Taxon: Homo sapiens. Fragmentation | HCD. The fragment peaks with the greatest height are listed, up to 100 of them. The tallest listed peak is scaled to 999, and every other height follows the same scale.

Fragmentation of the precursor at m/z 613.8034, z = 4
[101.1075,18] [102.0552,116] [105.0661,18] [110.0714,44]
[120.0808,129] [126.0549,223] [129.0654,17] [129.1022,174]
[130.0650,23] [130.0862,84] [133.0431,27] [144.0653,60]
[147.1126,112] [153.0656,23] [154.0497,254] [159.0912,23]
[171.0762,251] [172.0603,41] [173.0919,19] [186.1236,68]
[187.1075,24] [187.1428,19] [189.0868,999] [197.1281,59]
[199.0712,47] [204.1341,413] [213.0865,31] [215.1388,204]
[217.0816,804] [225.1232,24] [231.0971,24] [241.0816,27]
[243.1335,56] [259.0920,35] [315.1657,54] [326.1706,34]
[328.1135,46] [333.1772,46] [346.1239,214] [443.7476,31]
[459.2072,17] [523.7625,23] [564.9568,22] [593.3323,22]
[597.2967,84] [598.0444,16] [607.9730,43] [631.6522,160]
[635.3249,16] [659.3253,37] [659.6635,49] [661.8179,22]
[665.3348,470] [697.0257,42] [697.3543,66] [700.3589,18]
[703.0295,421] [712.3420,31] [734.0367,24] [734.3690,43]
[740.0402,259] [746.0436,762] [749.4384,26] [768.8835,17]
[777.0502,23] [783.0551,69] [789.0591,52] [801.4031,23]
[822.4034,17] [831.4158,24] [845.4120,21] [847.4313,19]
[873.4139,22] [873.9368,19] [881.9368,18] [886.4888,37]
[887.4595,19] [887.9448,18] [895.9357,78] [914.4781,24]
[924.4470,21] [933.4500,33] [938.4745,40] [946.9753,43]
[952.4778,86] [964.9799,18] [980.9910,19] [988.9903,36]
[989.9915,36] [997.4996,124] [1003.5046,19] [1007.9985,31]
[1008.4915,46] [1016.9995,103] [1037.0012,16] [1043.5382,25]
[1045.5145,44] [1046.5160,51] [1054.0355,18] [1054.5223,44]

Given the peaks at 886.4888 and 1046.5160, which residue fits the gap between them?
Gap: 160.0272 | Match: cysteine (C) with carbamidomethylation | Residue mass: 160.0306

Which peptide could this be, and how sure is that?
SEELTAERITEFC[Carbamidomethyl]HRFLEGK - 99%

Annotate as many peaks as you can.
189.0868,a2
217.0816,b2
746.0436,y18+++
665.3348,y16+++
703.0295,y17+++
204.1341,y2
346.1239,b3
215.1388,internal LT
129.1022,y1-H2O
631.6522,y15+++
120.0808,immonium F
997.4996,y16++
102.0552,immonium E
147.1126,y1
597.2967,y9++
130.0862,y1-NH3
186.1236,y2-H2O
197.1281,internal LT-H2O
243.1335,internal EL
315.1657,y3-H2O
789.0591,y19+++
1046.5160,y8
199.0712,b2-H2O
333.1772,y3
328.1135,b3-H2O
110.0714,immonium H
607.9730,y14+++
946.9753,y15++
886.4888,y7
988.9903,y16-NH3++
259.0920,internal EE
213.0865,internal TE-H2O
712.3420,y11++
443.7476,y7++
241.0816,internal EE-H2O
133.0431,immonium C(cam)
231.0971,internal TE
187.1075,y2-NH3
225.1232,internal EL-H2O
523.7625,y8++
564.9568,y13+++
661.8179,y10++
593.3323,y5
187.1428,internal LT-CO
173.0919,internal TA
1054.0355,y17++
101.1075,immonium K
768.8835,y12++
459.2072,b4

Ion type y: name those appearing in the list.
y1, y2, y3, y5, y7, y8, y9, y10, y11, y12, y13, y14, y15, y16, y17, y18 and y19.